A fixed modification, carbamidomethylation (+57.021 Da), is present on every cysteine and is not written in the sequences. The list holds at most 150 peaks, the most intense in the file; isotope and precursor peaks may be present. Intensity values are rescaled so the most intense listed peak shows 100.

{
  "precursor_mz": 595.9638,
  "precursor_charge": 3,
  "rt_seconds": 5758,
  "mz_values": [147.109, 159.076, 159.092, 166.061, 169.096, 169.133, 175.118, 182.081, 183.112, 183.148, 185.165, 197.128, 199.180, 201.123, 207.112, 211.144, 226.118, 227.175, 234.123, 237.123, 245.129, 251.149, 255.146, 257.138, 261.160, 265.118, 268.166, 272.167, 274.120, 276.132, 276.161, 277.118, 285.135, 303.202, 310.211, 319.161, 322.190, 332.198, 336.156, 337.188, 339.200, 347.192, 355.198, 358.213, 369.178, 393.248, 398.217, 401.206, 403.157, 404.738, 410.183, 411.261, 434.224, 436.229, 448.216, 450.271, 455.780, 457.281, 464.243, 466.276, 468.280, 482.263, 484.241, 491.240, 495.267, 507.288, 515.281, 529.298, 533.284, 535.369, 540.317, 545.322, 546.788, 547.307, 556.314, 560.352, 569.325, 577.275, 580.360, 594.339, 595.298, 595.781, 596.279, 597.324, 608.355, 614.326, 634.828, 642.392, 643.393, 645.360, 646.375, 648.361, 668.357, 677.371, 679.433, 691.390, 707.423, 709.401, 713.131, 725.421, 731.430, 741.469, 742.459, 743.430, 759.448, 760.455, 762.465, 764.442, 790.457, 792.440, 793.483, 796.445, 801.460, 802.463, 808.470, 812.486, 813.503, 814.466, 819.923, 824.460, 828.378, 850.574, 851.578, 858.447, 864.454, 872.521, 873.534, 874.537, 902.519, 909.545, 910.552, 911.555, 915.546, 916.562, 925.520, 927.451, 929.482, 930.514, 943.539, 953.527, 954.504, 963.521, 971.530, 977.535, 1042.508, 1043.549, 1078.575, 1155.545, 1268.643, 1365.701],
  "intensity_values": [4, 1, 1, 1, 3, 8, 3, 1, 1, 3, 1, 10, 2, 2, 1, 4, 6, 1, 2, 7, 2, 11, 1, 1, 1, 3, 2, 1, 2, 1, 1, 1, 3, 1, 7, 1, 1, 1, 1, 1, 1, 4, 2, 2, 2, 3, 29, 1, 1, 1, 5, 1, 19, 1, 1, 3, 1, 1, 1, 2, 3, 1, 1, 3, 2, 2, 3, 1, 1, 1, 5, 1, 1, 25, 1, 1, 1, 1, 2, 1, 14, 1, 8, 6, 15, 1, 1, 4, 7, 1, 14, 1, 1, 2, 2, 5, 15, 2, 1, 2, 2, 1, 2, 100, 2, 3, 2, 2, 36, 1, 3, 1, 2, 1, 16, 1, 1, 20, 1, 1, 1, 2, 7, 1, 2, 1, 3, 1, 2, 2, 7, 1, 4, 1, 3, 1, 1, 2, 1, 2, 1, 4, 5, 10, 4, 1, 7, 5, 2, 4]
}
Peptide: SWFPLIDVCHNIER - 90%
Mods: only the fixed ones | Calculated mass: 1784.8668 Da | Matched intensity: 4% | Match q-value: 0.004 | Measured neutral mass: 1784.870 Da | Residues the ladder does not order: S1-W2, I6-D7, H10-E13
Peak assignments: 159.09 immonium W | 175.12 y1 | 257.14 y4-H2O²⁺ | 274.12 b2 | 634.83 y10²⁺ | 668.36 y5 | 828.38 y6 | 927.45 y7 | 1155.55 y9 | 1268.64 y10 | 1365.70 y11
Looks chimeric with: IHFPLVTYAPVISAEK/3 at m/z 595.67, with 251.15 b2 | 347.19 y3 | 398.22 b3 | 434.22 y4 | 547.31 y5 | 608.36 b5 | 646.38 y6 | 707.42 b6 | 743.43 y7 | 808.47 b7 | 814.47 y8 | 971.53 b8 | 977.54 y9 | 1078.58 y10

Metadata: Experimental condition: organism: Cuerna striata; material: spermatostyles (pooled from several males); extract: SDS-PAGE gel slice, in-gel tryptic digest; fraction: gel slice 2. The sample was digested using trypsin. Instrument of acquisition: Orbitrap Fusion Lumos.